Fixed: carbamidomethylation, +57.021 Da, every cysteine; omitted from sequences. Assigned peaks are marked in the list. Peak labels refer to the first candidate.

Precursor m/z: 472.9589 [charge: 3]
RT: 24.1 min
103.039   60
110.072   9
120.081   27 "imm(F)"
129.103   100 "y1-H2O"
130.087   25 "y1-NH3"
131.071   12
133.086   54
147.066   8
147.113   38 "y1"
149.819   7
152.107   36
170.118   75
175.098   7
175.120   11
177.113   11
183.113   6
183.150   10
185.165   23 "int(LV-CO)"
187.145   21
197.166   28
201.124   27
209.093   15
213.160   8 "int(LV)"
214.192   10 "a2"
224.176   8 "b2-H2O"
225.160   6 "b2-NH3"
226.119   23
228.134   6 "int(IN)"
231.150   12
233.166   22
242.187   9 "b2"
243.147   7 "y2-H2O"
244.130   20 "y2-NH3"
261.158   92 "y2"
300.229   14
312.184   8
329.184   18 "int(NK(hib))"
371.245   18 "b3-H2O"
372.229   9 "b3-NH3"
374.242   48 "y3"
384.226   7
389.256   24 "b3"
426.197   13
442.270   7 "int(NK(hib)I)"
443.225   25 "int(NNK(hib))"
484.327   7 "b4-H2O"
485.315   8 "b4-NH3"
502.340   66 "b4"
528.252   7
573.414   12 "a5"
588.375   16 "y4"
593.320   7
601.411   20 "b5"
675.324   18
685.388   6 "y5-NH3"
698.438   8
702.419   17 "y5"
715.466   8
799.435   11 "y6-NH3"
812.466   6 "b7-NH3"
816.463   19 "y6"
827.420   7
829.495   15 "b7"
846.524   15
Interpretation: KLFLVNNK(hib)INK - probable
Calculated monoisotopic mass: 1415.8500 Da
Error: +3.4 ppm
Backbone bonds with an ion: 9 of 10
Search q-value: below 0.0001
From protein: Protein phosphatase 1 regulatory subunit 7 (Ppp1r7, Q3UM45)

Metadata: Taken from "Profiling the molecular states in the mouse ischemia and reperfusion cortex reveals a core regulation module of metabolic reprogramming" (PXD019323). The sample was taken from Mus musculus. Brain tissue lysed in 8 M urea, reduced, alkylated, trypsin digested; lactylpeptides enriched with pan anti-lactyllysine antibody beads; nanoLC (EASY-nLC 1000, 15 cm C18) on Q Exactive Plus, DDA top 12. Digestion enzyme: trypsin. Spectra were acquired by HCD fragmentation; the instrument was Q Exactive Plus.